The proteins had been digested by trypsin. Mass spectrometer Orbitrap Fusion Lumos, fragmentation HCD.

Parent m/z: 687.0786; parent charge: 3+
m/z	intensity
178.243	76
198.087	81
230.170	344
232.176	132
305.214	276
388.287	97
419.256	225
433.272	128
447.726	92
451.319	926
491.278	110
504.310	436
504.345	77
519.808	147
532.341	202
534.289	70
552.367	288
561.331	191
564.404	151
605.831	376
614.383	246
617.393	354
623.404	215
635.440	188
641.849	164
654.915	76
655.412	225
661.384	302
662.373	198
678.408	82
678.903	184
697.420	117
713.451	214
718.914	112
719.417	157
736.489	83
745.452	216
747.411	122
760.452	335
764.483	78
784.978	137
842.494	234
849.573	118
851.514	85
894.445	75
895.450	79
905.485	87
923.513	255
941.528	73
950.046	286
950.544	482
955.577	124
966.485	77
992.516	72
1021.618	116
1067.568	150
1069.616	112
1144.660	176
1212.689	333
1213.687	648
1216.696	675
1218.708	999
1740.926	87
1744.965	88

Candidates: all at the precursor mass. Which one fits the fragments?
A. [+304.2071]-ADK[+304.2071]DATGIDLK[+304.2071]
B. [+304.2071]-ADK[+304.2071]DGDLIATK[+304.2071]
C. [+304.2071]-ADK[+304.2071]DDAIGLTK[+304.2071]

B fits best. b and y ions with a match: 7 for A, 13 for B and 7 for C.

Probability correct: 99%
Peak identities: {"y1": 451.32, "b6++": 605.83, "y2": 552.37, "intact tag": 305.21, "y10++": 842.49, "y3": 623.40, "b7++": 662.37, "b8++ isotope": 719.42, "b4++": 519.81, "y9++": 784.98, "y5": 849.57, "y7": 1021.62, "b8++": 718.91, "b2": 491.28, "y4": 736.49}